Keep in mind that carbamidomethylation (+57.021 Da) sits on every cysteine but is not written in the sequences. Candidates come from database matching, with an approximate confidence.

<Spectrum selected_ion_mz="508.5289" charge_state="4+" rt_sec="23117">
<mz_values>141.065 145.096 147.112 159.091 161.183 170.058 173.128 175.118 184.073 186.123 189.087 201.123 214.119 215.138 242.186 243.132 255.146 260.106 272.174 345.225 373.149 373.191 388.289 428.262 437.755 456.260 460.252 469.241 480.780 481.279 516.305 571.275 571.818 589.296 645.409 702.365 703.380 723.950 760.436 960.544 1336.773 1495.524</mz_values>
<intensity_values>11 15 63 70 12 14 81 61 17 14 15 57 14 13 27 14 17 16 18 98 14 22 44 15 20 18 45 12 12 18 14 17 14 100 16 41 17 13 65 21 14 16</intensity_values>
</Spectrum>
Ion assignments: y1+ +K 147.112; y3+ +LK 388.289; y5+ +AW 645.409; y6+ +D 760.436; y8+ +TV 960.544; y8++ 480.780; y9++ +A 516.305; b2+ +IK 242.186; b3+ +W 428.262; y10-H2O++ 571.818; DAW internal 373.149; immonium W 159.091
Ranked matches:
1. IKWITDNEATVDAWLKK: 0.99
PTMs: none; Molecular formula: C94H147N23O27; Monoisotopic mass: 2030.0837 Da; Precursor error: +1.4 ppm; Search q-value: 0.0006; Source protein: Aminopeptidase (TRIADDRAFT_35766, B3RU54); Precursor neutral mass: 2030.086 Da

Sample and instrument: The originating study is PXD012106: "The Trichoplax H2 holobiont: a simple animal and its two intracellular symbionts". The analysed material came from Trichoplax sp. H2. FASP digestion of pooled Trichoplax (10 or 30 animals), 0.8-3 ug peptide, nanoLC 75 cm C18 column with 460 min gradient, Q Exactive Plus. Sample conditions: material: whole animals. enzyme=trypsin. The spectra were recorded with HCD fragmentation.